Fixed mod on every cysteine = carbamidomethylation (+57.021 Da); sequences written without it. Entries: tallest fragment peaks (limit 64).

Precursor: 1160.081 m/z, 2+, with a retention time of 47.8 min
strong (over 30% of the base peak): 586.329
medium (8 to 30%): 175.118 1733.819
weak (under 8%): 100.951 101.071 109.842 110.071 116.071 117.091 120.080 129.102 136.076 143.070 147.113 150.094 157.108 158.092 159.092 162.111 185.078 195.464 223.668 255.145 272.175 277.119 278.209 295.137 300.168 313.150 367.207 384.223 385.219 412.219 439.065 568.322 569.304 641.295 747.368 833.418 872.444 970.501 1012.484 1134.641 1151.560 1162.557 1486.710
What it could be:
1. WLFETRPLDAFNQDPSQVR | 0.90
Chemical formula: C105H155N29O31; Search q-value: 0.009; Protein: Xin actin-binding repeat-containing protein 1 (Xirp1, O70373); Location: 271-289; Observed mass: 2318.147 Da; Order not shown by the fragments: W1-L2, F3-E4, T5-R6, P7-D14, P15-V18
Fragment annotation: immonium Q = 101.071 | immonium F = 120.080 | y(1)-H2O = 157.108 | y(1)-NH3 = 158.092 | immonium W = 159.092 | y(1) = 175.118 | a(2) = 272.175 | int(FE) = 277.119 | int(PSQ-H2O) = 295.137 | b(2) = 300.168 | int(PSQ) = 313.150 | y(3)-NH3 = 385.219 | int(PSQV) = 412.219 | y(5)-H2O = 568.322 | y(5)-NH3 = 569.304 | y(5) = 586.329 | b(6) = 833.418 | y(15)++ = 872.444 | precursor-NH3++ = 1151.560 | y(13) = 1486.710 | b(14) = 1733.819

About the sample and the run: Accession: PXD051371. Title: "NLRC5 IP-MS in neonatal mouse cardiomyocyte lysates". Sampled organism(s): Mus musculus. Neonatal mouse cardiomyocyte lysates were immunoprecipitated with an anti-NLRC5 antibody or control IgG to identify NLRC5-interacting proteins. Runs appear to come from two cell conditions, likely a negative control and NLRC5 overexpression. Protein cleavage by trypsin. MS2 spectra: HCD, acquired on Q Exactive HF.